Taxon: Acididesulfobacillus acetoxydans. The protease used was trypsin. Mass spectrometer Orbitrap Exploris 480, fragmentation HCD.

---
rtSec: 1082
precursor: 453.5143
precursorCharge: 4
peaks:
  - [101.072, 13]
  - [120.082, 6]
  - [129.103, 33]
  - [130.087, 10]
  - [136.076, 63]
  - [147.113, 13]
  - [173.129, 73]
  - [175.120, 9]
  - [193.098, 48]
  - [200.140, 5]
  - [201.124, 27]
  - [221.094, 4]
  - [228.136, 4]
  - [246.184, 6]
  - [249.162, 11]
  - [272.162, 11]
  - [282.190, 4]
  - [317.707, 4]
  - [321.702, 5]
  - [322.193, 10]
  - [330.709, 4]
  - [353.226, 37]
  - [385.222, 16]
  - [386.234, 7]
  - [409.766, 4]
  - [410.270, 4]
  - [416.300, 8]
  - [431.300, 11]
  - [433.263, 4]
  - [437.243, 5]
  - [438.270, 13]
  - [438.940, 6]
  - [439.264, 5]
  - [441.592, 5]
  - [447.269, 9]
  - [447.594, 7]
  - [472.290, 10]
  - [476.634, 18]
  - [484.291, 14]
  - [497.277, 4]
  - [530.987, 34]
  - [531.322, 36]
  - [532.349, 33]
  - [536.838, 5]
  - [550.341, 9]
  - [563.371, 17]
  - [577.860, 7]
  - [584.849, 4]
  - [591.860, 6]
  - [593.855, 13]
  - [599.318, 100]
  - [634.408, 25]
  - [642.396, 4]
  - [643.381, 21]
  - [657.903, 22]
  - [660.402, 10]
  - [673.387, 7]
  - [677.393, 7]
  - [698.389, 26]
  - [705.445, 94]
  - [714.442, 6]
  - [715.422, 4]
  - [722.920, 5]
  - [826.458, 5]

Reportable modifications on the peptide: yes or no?
No modification to report.

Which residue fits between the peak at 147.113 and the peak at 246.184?
Gap: 99.071 | Match: valine (V) | Residue mass: 99.068

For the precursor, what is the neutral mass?
1810.028 Da [(m/z − 1.00728) × 4].

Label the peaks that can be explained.
y1-H2O: 129.103
y1-NH3: 130.087
imm Y: 136.076
y1: 147.113
a2: 193.098
b2: 221.094
y2: 246.184
y11+++: 438.940
y8++: 472.290
y12+++: 476.634
y13+++: 530.987
y13+++ 13C: 531.322
y10-H2O++: 584.849
y10++: 593.855
y11++: 657.903
y12-H2O++: 705.445
y12++: 714.442

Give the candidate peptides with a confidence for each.
GYYLKDKVLRPTMVK
Conf.: 99%
Likely interfering peptide: RIDVDVQTGKVK/3 at m/z 453.27, with b3 385.222, y4 431.300, b4 484.291, y5 532.349, b5 599.318, b6 698.389